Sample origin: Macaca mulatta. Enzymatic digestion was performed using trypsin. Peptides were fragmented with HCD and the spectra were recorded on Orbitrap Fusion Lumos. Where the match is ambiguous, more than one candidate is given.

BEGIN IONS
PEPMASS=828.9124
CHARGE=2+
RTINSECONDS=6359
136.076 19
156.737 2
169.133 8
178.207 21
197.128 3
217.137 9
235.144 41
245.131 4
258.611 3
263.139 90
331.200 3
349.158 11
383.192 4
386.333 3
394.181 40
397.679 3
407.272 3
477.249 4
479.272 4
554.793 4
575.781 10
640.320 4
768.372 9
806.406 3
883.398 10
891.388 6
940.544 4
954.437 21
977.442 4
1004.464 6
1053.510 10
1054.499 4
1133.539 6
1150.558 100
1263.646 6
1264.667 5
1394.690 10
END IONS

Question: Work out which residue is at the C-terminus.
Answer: It is lysine (K).

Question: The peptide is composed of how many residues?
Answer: A total of 14 residues.

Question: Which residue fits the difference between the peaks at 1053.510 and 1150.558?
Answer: Spacing 97.048 -> proline (P), residue mass 97.053.

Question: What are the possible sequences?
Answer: YVMLPVADQYNCIK - 0.99

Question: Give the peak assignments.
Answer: {"136.076": "imm. Y", "169.133": "int. PV-CO", "197.128": "int. PV", "235.144": "a2", "245.131": "b2-H2O", "263.139": "b2", "383.192": "int. PVAD", "394.181": "b3", "477.249": "y4", "575.781": "y10++", "640.320": "y5", "768.372": "y6", "883.398": "y7", "954.437": "y8", "1053.510": "y9", "1133.539": "y10-NH3", "1150.558": "y10", "1263.646": "y11", "1394.690": "y12"}

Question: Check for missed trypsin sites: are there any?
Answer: Missed cleavages: none.

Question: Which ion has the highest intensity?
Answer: Assignment for m/z 1150.558: y10, i.e. the last 10 residues (PVADQYNCIK), charge 1+.

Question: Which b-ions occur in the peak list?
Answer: b2 and b3.

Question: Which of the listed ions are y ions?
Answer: y4, y5, y6, y7, y8, y9, y10, y11 and y12.